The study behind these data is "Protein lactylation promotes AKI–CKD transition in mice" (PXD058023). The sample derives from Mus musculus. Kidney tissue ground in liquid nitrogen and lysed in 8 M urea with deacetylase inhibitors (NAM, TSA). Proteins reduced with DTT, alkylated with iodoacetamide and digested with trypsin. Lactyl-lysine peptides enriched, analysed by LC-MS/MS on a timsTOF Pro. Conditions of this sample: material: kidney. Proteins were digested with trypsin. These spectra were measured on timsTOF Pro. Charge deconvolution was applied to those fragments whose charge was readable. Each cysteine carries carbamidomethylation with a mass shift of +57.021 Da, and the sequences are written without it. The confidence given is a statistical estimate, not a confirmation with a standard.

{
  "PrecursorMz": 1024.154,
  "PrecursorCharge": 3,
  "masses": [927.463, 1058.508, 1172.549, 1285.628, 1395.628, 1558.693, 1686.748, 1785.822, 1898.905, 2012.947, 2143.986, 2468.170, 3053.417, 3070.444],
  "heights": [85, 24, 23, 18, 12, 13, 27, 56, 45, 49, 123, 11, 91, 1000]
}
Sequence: RTEK(lac)EPNISADLNDDFEISFCQTIR
Match probability: 35%
Could also be: SPDSNRVTGIYELSLCKMADTGSPGMQR (confidence 5%)
Fragment matches, assuming the first:
2143.986,y18
927.463,b7
3070.444,prec